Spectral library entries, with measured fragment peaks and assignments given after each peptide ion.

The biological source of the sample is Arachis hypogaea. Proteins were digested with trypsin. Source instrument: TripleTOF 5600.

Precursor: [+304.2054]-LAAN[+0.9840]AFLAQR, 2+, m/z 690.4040
110.068 [8]
136.074 [13]
143.099 [10]
145.094 [10]
147.106 [10]
163.105 [9]
175.118 [30] y1+
187.142 [50]
201.180 [47]
203.179 [14]
215.140 [19]
219.192 [27]
221.194 [10]
262.148 [11]
286.151 [8] y2-NH3+
298.176 [12]
304.222 [7]
305.200 [9]
305.212 [12] cleaved tag
323.220 [9]
344.174 [6]
357.186 [8] y3-NH3+
374.216 [7] y3+
385.160 [9]
418.292 [32] b1+
451.313 [47]
451.335 [8]
476.233 [6]
489.340 [11] b2+
528.260 [7]
531.348 [7]
636.307 [8]
644.438 [6]
645.421 [8]
675.384 [8]
675.411 [6] b4+
692.392 [7]
705.388 [22]
705.409 [36] y6+
705.434 [21]
746.423 [15] b5+
779.444 [14]
820.453 [9]
831.427 [9]
891.464 [9] y8+
891.486 [12]
893.512 [17] b6+
941.485 [7]
960.459 [7]
962.521 [39] y9+
1057.592 [8]
1072.543 [7]
1073.530 [6]
1073.607 [11]
1075.541 [8]
1075.585 [34]
1075.614 [32]
1075.645 [15]
1161.609 [10]
1232.678 [8]
1235.722 [10]
1237.713 [18]
1377.746 [12]
1379.793 [100] prec+
Probability: 99%

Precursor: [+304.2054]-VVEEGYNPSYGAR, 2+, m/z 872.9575
136.072 [3]
141.096 [4]
145.100 [6]
163.061 [3]
175.108 [3]
201.181 [5]
304.217 [4]
305.212 [7]
343.151 [3]
404.256 [2]
404.265 [3]
404.270 [4]
404.284 [13] b1+
420.245 [2]
451.323 [4]
466.246 [2] y4+
503.349 [2] b2+
632.402 [6] b3+
633.314 [2] y6-NH3+
650.335 [6] y6+
863.978 [5]
914.445 [2]
953.575 [2]
984.476 [6] y9+
985.440 [3]
1095.572 [6] b7+
1113.516 [10] y10+
1242.540 [2] y11+
1243.552 [7]
1341.616 [8] y12+
1341.643 [17]
1341.690 [3]
1440.715 [15]
1440.778 [5]
1442.735 [4] b10+
1744.870 [29]
1744.921 [100]
1745.955 [23]
Probability: 99%

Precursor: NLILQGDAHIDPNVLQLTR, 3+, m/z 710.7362
110.066 [31]
130.062 [11]
136.070 [13]
141.096 [13]
143.095 [7]
155.113 [18]
159.088 [9]
175.114 [19]
181.102 [7]
183.109 [23]
199.177 [7]
200.136 [100] a2+
201.180 [14]
209.101 [15]
212.099 [14]
219.190 [11]
223.154 [7]
227.174 [7]
228.132 [40] b2+
242.146 [10]
276.165 [7] y2+
282.178 [8]
305.208 [8]
311.169 [17]
324.197 [8] b3-NH3+
327.128 [7]
341.215 [29] b3+
366.182 [9] internal HID
381.158 [10]
389.250 [7] y3+
418.291 [7]
420.238 [13]
437.218 [6] internal DAHI
451.314 [15]
464.183 [14]
492.179 [6]
492.196 [10]
517.313 [11] y4+
533.329 [9]
594.310 [11]
622.297 [10]
630.395 [9] y5+
719.323 [8]
719.401 [7]
720.292 [7]
729.472 [8] y6+
735.383 [8]
735.403 [8]
850.416 [7]
895.497 [8] y16++
905.515 [7]
940.563 [72] y8+
940.584 [87]
940.605 [28]
940.634 [8]
942.611 [7]
1055.571 [13] y9+
1055.604 [25]
1055.651 [12]
1168.690 [20] y10+
1168.740 [7]
1376.789 [11] y12+
1548.824 [7] y14+
1659.909 [8]
Probability: 99%

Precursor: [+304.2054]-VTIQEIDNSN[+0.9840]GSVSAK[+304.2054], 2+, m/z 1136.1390
141.087 [10]
143.095 [13]
145.096 [7]
145.107 [8]
147.104 [10]
201.178 [23]
203.180 [7]
219.182 [8]
219.190 [27]
221.189 [11]
305.206 [22]
305.221 [7]
376.288 [11] a1+
403.278 [7]
404.279 [100] b1+
451.307 [26]
451.329 [16]
461.299 [9]
487.316 [16] b2-H2O+
505.325 [38] b2+
522.353 [17] y2+
590.420 [8] a3+
600.394 [10] b3-H2O+
600.419 [8]
609.381 [34] y3+
609.409 [14]
618.410 [34] b3+
618.434 [17]
746.464 [9] b4+
746.486 [25]
795.500 [7] y5+
852.483 [19]
852.524 [94] y6+
853.516 [15]
875.521 [33] b5+
875.551 [20]
967.545 [15] y7+
967.569 [19]
988.589 [24] b6+
988.633 [15]
1054.566 [13] y8+
1103.647 [44]
1103.694 [13]
1127.595 [9] prec-NH3++
1127.656 [10]
1168.583 [7]
1168.622 [24] y9+
1168.647 [20]
1168.682 [9]
1217.668 [11] b8+
1217.695 [11]
1217.730 [8]
1283.641 [16] y10+
1283.676 [9]
1304.681 [10] b9+
1304.750 [11]
1304.780 [7]
1322.732 [8]
1396.756 [11]
1419.722 [24] b10+
1419.758 [29]
1419.811 [18]
1420.795 [8]
2253.261 [56]
Probability: 95%